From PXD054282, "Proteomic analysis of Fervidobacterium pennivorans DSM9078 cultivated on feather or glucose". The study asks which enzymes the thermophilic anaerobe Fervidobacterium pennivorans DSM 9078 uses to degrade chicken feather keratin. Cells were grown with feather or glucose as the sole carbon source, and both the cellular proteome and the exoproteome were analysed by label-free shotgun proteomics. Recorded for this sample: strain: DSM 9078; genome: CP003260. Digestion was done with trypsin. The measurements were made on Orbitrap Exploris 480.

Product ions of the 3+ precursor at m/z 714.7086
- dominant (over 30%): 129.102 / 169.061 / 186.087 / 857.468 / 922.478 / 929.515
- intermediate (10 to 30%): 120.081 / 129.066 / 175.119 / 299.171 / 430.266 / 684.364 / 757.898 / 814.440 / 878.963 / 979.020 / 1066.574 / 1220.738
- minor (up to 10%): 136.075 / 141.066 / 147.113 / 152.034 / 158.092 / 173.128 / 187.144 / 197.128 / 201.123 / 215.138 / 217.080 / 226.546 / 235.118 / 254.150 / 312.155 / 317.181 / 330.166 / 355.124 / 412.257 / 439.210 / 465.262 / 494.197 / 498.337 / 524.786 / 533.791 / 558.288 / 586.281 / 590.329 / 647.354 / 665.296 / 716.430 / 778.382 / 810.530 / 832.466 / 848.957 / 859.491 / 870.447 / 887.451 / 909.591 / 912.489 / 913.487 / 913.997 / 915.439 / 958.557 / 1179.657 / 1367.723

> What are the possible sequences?
GQISELFGMIHPGKGTNTVR
Assignment confidence: 99%

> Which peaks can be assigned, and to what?
b2: 186.087
y9: 929.515
y17(2+): 922.478
b2-NH3: 169.061
y10: 1066.574
y14(2+): 757.898
y13(2+): 684.364
y15(2+): 814.440
y18(2+): 979.020
imm. F: 120.081
b3: 299.171
y1: 175.119
y16(2+): 878.963
y10(2+): 533.791
ISE internal: 330.166
ISE-H2O internal: 312.155
y11: 1179.657
SE internal: 217.080
IS internal: 201.123
y8: 832.466
y13: 1367.723
y9(2+): 465.262
y10-H2O(2+): 524.786
a2: 158.092
y9-NH3 M+1: 913.487
y5: 590.329
y9-NH3: 912.489
GMIH internal: 439.210
y16-NH3(2+): 870.447
HP internal: 235.118
IS-CO internal: 173.128
Probably mixed in: STKIPGSDHPDVVQALPLLR (3+), giving b3 317.181, b4 430.266, y4 498.337, y8 909.591, y11 1220.738